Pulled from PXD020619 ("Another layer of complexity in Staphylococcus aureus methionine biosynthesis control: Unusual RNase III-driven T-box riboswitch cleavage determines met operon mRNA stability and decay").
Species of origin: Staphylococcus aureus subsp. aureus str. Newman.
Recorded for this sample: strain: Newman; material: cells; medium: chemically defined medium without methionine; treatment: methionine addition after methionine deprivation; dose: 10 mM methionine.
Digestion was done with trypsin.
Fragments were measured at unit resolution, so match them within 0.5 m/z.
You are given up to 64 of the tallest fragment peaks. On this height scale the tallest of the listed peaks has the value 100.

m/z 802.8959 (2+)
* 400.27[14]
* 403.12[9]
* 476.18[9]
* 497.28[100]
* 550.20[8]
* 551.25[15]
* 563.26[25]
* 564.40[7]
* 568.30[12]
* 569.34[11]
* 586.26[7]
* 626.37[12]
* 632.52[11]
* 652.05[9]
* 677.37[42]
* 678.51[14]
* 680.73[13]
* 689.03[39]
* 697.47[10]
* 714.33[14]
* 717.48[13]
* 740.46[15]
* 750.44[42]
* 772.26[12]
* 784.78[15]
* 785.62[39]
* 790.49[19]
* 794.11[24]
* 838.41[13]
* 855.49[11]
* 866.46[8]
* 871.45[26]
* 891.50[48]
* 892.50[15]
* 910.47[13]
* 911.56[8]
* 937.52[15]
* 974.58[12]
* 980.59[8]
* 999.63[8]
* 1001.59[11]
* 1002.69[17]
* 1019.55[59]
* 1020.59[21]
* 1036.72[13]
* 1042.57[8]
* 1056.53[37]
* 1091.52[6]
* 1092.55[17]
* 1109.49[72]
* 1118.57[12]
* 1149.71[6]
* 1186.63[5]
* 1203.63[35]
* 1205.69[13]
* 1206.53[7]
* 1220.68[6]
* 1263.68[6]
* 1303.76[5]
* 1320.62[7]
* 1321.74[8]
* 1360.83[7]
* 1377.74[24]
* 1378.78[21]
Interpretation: (+57.02)-GIGDSVQTLNSSVDR
Conf.: tentative, 60%
Neutral mass: 1603.777 Da
Annotated peaks:
b4+ 400.27
y4+ 476.18
y5+ 563.26
y5+ isotope 564.40
b6-H2O+ 568.30
b6+ 586.26
y6+ 677.37
y6+ isotope 678.51
b7+ 714.33
y7+ 790.49
precursor-H2O++ 794.11
y8+ 891.50
y8+ isotope 892.50
b9-H2O+ 910.47
b9-H2O+ isotope 911.56
y9-H2O+ 1001.59
y9+ 1019.55
y9+ isotope 1020.59
b10+ 1042.57
y10+ 1118.57
y11+ 1205.69
y11+ isotope 1206.53
y12-NH3+ 1303.76
y12+ 1320.62
y13+ 1377.74
y13+ isotope 1378.78